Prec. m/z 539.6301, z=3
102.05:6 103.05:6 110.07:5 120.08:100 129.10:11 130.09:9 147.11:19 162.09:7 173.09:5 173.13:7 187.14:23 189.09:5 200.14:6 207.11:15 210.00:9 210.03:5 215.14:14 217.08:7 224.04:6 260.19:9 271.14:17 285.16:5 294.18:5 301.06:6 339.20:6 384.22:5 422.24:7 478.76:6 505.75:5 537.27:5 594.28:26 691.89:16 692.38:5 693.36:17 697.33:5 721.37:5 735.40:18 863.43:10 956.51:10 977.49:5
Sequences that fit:
* FSTQRPEAVNNLLK, highly likely
PTMs: none; Formula: C71H117N21O22; Backbone bonds with an ion: 5 of 13; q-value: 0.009; Residues whose order the peaks leave open: T3-N11
Fragment ions: 102.05: imm. E; 120.08: imm. F; 129.10: y1-H2O; 130.09: y1-NH3; 147.11: y1; 187.14: y3++; 189.09: internal ST; 207.11: a2; 260.19: y2; 285.16: internal AVN; 691.89: y12++; 735.40: y13++

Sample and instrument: Proteolytic enzyme: trypsin. The data come from Q Exactive HF.